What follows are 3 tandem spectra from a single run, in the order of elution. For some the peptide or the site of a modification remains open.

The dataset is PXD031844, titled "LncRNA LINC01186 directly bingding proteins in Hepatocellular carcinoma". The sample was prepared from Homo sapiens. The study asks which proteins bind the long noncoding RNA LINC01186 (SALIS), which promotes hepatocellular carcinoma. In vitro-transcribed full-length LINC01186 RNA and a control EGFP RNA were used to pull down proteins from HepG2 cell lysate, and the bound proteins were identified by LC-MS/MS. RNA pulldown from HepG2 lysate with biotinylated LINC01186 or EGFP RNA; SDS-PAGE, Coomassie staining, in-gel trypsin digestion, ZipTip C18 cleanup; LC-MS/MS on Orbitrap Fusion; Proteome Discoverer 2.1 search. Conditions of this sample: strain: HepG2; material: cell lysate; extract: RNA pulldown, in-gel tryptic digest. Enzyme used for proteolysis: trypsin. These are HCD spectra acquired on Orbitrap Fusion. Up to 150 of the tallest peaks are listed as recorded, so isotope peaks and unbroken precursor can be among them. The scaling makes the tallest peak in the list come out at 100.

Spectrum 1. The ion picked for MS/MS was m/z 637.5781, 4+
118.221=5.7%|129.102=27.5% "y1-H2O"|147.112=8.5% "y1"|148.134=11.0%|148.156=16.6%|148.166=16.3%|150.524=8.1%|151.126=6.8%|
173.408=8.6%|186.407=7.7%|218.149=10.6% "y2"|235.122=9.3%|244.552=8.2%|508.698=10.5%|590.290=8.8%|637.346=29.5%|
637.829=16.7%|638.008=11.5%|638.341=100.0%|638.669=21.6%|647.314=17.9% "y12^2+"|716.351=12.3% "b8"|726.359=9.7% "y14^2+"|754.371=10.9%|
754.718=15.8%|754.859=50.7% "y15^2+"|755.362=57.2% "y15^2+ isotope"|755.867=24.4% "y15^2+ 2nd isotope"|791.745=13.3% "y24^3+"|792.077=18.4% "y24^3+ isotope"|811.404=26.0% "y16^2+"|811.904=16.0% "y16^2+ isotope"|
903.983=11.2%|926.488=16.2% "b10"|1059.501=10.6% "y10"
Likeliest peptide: SSLGEKGGPILGASPHHSSSGEEKAK
Reliability: 0.90

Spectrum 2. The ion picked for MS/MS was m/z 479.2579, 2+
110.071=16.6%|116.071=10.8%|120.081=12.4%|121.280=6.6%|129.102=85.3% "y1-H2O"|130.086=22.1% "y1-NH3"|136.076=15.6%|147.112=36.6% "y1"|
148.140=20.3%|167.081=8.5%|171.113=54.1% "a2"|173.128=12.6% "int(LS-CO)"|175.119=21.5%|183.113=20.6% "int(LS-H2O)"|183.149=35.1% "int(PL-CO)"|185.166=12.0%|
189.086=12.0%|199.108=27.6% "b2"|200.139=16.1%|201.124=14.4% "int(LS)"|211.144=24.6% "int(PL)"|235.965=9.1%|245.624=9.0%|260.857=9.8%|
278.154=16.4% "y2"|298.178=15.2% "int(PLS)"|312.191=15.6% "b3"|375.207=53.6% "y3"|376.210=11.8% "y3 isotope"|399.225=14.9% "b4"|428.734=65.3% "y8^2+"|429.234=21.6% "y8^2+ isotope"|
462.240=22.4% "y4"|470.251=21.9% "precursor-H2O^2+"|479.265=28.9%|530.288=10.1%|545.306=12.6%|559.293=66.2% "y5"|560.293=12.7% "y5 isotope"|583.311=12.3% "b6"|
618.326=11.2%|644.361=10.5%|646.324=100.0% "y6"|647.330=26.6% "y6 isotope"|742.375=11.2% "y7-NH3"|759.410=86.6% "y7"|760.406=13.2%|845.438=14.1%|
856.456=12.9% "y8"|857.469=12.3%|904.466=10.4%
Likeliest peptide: TPLSPSPMK
Reliability: 0.99

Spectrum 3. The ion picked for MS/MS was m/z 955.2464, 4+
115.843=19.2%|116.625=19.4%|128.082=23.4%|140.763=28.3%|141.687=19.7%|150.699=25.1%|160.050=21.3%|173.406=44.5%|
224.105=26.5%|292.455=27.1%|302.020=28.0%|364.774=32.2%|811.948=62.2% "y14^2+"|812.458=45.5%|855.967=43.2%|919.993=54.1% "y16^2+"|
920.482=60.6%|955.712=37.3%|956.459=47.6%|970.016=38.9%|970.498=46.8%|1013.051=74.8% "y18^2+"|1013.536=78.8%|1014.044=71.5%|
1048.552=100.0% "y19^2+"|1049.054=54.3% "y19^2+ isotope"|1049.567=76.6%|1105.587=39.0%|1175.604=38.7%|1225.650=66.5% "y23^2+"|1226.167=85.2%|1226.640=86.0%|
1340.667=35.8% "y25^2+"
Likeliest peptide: AVPTWASVQVVDDPGSLASVESPGTPKETPIEREIR
Reliability: 0.60